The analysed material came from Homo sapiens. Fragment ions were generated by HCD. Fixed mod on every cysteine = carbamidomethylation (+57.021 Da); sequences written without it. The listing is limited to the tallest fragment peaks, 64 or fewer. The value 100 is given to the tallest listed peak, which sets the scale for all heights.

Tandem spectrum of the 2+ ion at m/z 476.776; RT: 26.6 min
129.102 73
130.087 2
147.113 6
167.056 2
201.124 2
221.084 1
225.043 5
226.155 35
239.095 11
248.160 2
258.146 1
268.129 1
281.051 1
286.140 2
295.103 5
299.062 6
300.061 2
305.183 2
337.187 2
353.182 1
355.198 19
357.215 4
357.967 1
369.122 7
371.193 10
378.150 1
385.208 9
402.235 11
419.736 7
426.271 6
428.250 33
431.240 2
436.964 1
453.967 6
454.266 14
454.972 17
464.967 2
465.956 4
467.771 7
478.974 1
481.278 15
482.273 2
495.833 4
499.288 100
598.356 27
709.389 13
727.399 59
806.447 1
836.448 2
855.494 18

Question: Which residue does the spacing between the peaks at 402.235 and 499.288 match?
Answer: A residue mass of 97.053, that of proline (P), matches the observed gap of 97.053.

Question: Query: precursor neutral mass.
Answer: The expression (m/z − 1.00728) × 2 evaluates to 951.537 Da.

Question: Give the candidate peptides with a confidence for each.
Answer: PKEVPPGTK [firm]

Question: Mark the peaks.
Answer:
- 129.102: y1-H2O
- 130.087: y1-NH3
- 147.113: y1
- 226.155: b2
- 248.160: y2
- 258.146: int. KE
- 305.183: y3
- 337.187: b3-H2O
- 353.182: int. PPGT
- 355.198: b3
- 357.215: int. KEV
- 385.208: y4-NH3
- 402.235: y4
- 419.736: y8-NH3++
- 426.271: a4
- 428.250: y8++
- 454.266: b4
- 467.771: precursor-H2O++
- 481.278: y5-H2O
- 499.288: y5
- 598.356: y6
- 709.389: y7-H2O
- 727.399: y7
- 806.447: b8
- 855.494: y8

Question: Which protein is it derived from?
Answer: ADP-ribosylation factor-binding protein GGA2 (GGA2, Q9UJY4), residues 440 to 448.

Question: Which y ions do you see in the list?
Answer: y1, y2, y3, y4, y5, y6, y7 and y8.

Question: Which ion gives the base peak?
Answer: m/z 499.288 represents y5, namely the last 5 residues (PPGTK), charge 1+.